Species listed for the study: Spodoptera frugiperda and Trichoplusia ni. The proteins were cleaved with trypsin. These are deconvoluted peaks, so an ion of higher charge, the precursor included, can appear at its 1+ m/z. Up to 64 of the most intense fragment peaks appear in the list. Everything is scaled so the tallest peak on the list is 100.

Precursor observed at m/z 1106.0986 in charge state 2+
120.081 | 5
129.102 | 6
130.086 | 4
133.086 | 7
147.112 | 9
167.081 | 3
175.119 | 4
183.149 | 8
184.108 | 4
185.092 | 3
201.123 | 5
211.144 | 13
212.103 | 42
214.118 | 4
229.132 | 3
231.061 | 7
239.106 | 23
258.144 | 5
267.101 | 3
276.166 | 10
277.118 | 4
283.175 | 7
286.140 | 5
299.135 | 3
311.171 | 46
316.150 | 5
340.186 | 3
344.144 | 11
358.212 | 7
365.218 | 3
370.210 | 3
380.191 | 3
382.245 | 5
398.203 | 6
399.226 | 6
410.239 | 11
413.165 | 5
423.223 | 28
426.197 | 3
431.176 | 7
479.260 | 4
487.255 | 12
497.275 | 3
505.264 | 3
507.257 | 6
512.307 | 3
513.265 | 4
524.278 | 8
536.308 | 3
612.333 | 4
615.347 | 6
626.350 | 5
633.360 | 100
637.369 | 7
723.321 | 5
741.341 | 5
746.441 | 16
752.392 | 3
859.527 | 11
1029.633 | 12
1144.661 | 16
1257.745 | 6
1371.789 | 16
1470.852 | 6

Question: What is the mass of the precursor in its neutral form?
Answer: Neutral mass: 2210.183 Da; formula: (m/z − 1.00728) × 2.

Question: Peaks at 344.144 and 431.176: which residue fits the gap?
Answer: Difference 87.032, in line with serine (S) (residue mass 87.032).

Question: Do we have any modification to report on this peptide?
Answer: No modifications to list.

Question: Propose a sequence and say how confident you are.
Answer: {"DDLSPNVVNIDGILLPIFEK": 0.99}

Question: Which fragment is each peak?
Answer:
120.08,imm. F
129.10,y1-H2O
130.09,y1-NH3
147.11,y1
167.08,internal SP-H2O
183.15,internal LP-CO
184.11,internal PN-CO
185.09,internal SP
201.12,internal LS
211.14,internal LP
212.10,internal PN
214.12,internal NV
231.06,b2
258.14,y2-H2O
277.12,internal FE
286.14,internal IDG
299.14,internal SPN
311.17,internal PNV
316.15,a3
344.14,b3
358.21,internal PIF
398.20,internal SPNV
399.23,internal IDGI
410.24,internal PNVV
413.17,b4-H2O
423.22,y3
431.18,b4
487.26,internal PIFE
524.28,internal PNVVN
536.31,y4
615.35,y5-H2O
633.36,y5
637.37,internal PNVVNI
741.34,b7
746.44,y6
859.53,y7
1029.63,y9
1144.66,y10
1257.75,y11
1371.79,y12
1470.85,y13

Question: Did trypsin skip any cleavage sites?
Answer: Zero.

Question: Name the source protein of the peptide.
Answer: Midasin (LOC118265815, A0A9R0DP61, Spodoptera frugiperda), residues 251 to 270 (other genes whose proteins hold it: 1).